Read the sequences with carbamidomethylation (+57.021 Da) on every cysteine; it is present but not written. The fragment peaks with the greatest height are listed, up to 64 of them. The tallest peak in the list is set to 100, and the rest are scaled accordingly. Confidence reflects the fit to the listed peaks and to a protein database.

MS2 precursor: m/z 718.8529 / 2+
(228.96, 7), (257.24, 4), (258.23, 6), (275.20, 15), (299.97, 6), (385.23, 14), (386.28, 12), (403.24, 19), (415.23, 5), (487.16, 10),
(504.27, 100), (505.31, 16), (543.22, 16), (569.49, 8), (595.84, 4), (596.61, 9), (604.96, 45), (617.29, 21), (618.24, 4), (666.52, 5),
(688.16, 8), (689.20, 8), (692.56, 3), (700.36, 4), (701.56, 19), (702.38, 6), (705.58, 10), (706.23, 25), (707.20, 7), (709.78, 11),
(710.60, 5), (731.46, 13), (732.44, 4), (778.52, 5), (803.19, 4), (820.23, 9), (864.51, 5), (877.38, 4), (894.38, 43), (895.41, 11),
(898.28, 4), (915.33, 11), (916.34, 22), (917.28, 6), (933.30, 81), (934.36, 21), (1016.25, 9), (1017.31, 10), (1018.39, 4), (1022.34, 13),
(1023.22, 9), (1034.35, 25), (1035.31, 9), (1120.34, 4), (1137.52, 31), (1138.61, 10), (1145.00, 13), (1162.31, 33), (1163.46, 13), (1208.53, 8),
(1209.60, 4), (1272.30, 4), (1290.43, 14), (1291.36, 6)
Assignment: DLADQYNITQQK
P(correct): 0.99
PTMs: none | Chemical formula: C61H97N17O23 | Precursor mass error: -2.1 ppm | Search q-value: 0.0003 | Residues whose order the peaks leave open: D1-L2
Fragment ions: {"y2": 275.20, "y3": 403.24, "y4": 504.27, "y5": 617.29, "y6": 731.46, "y7": 894.38, "y8": 1022.34, "y9": 1137.52, "y9^2": 569.49, "y10": 1208.53, "y10^2": 604.96, "b2": 228.96, "b3": 299.97, "b4": 415.23, "b5": 543.22, "b6": 706.23, "b7": 820.23, "b8": 933.30, "b9": 1034.35, "b10": 1162.31, "b11": 1290.43, "y2-18": 257.24, "y2-17": 258.23, "y3-18": 385.23, "y4-17": 487.16, "y7-17": 877.38, "y9-17": 1120.34, "b6-18": 688.16, "b7-17": 803.19, "b8-18": 915.33, "b8-17": 916.34, "b9-17": 1017.31, "precursor-18^2": 709.78, "y4 iso1": 505.31, "y5 iso1": 618.24, "b6 iso1": 707.20, "y6 iso1": 732.44, "y7 iso1": 895.41, "b8-17 iso1": 917.28, "b8 iso1": 934.36, "b9-17 iso1": 1018.39, "y8 iso1": 1023.22, "b9 iso1": 1035.31, "y9 iso1": 1138.61, "b10 iso1": 1163.46, "y10 iso1": 1209.60, "b11 iso1": 1291.36}

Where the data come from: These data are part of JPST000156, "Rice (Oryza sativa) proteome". Sample from Oryza sativa. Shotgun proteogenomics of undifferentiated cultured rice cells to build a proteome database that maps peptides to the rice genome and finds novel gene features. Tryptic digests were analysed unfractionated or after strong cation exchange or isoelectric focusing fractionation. Sample conditions: material: undifferentiated cultured cells; extract: tryptic digest; fraction: IEF fraction 1. Cleavage enzyme: trypsin. The spectra were recorded on LTQ Orbitrap. Fragment tolerance: 0.5 m/z.